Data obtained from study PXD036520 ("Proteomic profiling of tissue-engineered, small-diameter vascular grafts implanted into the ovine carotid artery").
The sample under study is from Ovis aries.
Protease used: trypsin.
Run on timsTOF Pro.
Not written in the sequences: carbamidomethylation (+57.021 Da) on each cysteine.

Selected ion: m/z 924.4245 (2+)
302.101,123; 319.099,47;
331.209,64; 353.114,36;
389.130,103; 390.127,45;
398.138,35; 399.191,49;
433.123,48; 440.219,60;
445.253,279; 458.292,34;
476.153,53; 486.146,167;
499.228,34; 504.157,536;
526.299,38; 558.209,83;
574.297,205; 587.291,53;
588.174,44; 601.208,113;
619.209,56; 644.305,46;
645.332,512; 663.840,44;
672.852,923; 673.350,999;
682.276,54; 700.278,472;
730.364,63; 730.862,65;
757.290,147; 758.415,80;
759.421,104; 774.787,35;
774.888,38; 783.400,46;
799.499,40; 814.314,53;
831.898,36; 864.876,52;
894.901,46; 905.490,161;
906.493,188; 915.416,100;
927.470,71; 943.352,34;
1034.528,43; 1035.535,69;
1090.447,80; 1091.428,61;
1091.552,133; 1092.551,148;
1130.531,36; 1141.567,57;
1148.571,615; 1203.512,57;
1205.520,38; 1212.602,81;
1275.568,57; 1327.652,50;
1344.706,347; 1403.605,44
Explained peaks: b3 = 302.101, y3 = 331.209, b4 = 389.130, int(SDPV) = 399.191, int(DDSD) = 433.123, y5 = 445.253, b5-H2O = 486.146, b5 = 504.157, y6 = 574.297, b6 = 601.208, y7 = 645.332, y14-H2O(2+) = 663.840, y14(2+) = 672.852, y14(2+) 13C = 673.350, b7-H2O = 682.276, b7 = 700.278, y15(2+) = 730.364, y15(2+) 13C = 730.862, b8 = 757.290, y8 = 758.415, b9 = 814.314, y9 = 905.490, precursor-H2O(2+) = 915.416, b10 = 943.352, y10 = 1034.528, b11 = 1090.447, y11 = 1091.552, y11 13C = 1092.551, y12 = 1148.571, b12 = 1203.512, y14-NH3 = 1327.652, y14 = 1344.706, b14 = 1403.605
Assignment: ADDSDPVGGEFLAEGGGVR, probability 99%
Modified residues: none; Theoretical neutral mass: 1846.8333 Da; Order taken from the database: A1-D3, G17-R19